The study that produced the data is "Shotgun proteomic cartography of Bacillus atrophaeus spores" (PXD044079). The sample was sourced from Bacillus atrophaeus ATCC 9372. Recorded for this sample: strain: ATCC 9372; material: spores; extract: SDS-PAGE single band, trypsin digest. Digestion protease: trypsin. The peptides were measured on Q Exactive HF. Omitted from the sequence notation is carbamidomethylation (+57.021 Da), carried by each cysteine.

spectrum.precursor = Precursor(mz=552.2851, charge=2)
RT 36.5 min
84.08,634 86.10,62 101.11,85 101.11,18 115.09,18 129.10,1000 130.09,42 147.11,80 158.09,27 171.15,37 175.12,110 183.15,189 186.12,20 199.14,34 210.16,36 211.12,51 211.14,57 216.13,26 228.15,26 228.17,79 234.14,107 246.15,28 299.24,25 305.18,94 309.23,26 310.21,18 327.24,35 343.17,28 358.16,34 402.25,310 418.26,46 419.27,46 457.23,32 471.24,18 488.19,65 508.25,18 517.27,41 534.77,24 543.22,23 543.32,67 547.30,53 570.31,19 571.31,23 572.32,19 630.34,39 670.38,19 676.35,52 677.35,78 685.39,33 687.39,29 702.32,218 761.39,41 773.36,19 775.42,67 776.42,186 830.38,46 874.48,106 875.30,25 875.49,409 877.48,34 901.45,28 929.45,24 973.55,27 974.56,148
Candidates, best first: {"ARDMIDAGVR": 0.99}
Mods: none; Precursor mass error: +0.3 ppm; Bonds covered: 7 of 9; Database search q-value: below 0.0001; Order taken from the database: A1-R2, M4-I5
Annotation: imm L/I (86.10); y1-NH3 (158.09); y1 (175.12); b2-NH3 (211.12); b2 (228.15); b3 (343.17); y4 (402.25); y9-NH3++ (508.25); y5 (517.27); b6 (702.32); y7 (761.39); b7 (773.36); b8 (830.38); a9 (901.45); b9 (929.45)
Probably mixed in: KVVVEEIASK, charge 2, m/z 551.33; its peaks: y1 (147.11); b2 (228.17); y2 (234.14); y3 (305.18); b3 (327.24); y4 (418.26); y5 (547.30); y6 (676.35); y7 (775.42); y8 (874.48); y9 (973.55)